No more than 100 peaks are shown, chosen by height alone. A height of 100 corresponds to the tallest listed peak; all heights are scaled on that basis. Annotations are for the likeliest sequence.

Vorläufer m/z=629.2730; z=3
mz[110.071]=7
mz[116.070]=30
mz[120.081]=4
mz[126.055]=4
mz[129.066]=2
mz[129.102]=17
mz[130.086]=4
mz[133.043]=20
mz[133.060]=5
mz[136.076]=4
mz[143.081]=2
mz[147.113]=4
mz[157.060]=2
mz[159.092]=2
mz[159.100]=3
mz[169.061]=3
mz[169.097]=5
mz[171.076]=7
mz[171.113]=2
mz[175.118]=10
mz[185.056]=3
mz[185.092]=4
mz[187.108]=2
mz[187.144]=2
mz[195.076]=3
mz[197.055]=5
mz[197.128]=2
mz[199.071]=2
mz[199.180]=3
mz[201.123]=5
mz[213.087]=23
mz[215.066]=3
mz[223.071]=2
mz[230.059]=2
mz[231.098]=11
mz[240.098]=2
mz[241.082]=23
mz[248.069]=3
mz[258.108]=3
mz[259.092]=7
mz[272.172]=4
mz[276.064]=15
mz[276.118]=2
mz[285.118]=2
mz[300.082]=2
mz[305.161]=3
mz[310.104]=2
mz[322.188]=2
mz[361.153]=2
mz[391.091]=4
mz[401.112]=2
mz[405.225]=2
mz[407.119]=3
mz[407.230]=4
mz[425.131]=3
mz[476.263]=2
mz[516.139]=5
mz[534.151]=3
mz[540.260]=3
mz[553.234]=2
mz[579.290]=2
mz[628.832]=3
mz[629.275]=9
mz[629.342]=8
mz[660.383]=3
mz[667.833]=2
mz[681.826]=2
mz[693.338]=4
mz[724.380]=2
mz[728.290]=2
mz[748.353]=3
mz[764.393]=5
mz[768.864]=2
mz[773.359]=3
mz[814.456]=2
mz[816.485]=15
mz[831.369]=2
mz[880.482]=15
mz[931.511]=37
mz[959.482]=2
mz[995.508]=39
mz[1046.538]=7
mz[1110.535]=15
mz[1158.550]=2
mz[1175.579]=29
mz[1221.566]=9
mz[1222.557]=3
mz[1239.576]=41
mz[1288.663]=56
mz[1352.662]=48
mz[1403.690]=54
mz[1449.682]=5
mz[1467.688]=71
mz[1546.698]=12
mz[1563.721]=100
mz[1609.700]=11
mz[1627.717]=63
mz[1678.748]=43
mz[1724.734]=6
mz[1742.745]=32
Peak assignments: 175.118 (y_1), 322.188 (y_2), 540.260 (y_4), 724.380 (y_6), 880.482 (y_7), 995.508 (y_8), 1110.535 (y_9), 1239.576 (y_10), 1352.662 (y_11), 1467.688 (y_12), 1627.717 (y_13), 1742.745 (y_14), 259.092 (b_2), 534.151 (b_4), 305.161 (y_2-NH3), 405.225 (y_3-CH4SO), 476.263 (y_4-CH4SO), 660.383 (y_6-CH4SO), 816.485 (y_7-CH4SO), 931.511 (y_8-CH4SO), 1046.538 (y_9-CH4SO), 1175.579 (y_10-CH4SO), 1221.566 (y_10-H2O), 1288.663 (y_11-CH4SO), 667.833 (y_11-H2O++), 1403.690 (y_12-CH4SO), 1449.682 (y_12-H2O), 1563.721 (y_13-CH4SO), 1609.700 (y_13-H2O), 1678.748 (y_14-CH4SO), 1724.734 (y_14-H2O), 241.082 (b_2-H2O), 401.112 (b_3-H2O), 516.139 (b_4-H2O), 116.070 (a_1), 231.098 (a_2), 629.275 (prec+++), 143.081 (int AA), 248.069 (int DC(cam)-CO), 276.064 (int DC(cam)), 391.091 (int DC(cam)D), 120.081 (imm(F)), 133.043 (imm(C(cam)))
Peptide call: (ac)-TDC(cam)DIEDDRLAAM(ox)FR - 0.85
Calculated monoisotopic mass: 1884.7982 Da | Share of listed intensity explained: 80% | Precursor neutral mass: 1884.797 Da

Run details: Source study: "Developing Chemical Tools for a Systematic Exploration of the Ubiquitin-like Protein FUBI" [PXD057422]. Sample source (organism): Homo sapiens. Recorded for this sample: strain: HEK293T; material: cell lysate pulldown; extract: neutravidin affinity pulldown. The proteins had been digested by trypsin. The instrument used was Orbitrap Exploris 480. Note that fragments of known charge are reported as if singly charged.